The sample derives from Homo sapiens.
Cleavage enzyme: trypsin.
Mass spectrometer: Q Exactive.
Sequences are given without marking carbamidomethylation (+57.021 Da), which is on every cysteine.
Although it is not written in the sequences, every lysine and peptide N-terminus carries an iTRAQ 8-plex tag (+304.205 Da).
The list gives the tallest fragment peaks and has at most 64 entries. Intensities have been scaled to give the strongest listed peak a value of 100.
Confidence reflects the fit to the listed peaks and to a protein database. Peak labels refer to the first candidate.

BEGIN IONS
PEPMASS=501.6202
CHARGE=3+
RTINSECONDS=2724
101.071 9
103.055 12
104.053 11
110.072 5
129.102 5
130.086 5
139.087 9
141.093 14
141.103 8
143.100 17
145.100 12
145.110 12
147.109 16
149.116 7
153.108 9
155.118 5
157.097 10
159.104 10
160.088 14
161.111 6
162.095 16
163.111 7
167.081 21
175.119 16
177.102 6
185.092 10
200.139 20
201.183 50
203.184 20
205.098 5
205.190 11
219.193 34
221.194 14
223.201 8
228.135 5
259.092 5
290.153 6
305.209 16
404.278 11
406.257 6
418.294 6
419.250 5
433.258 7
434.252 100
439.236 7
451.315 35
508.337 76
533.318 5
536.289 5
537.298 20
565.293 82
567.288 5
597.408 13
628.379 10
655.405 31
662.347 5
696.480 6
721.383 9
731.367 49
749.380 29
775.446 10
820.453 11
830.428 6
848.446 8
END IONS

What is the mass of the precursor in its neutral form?
From (m/z − 1.00728) × 3 we get 1501.839 Da.

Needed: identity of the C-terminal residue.
It is lysine (K).

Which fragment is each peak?
104.053  immonium M
157.097  internal-PS-CO
167.081  internal-PS-H2O
177.102  internal-FG-CO
185.092  internal-PS
205.098  internal-FG
305.209  intact tag
406.257  a1
434.252  b1
451.315  y1
508.337  y2
537.298  a2
565.293  b2
655.405  y3
662.347  b3
721.383  a4
731.367  b4-H2O
749.380  b4
820.453  a5
830.428  b5-H2O
848.446  b5

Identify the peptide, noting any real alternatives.
EMPSVFGK
Confidence in the match: high

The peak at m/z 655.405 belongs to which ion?
At m/z 655.405: y3, corresponding to the last 3 residues (FGK), charge 1+.

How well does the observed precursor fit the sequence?
A theoretical m/z of 501.6214 puts the error at -2.4 ppm.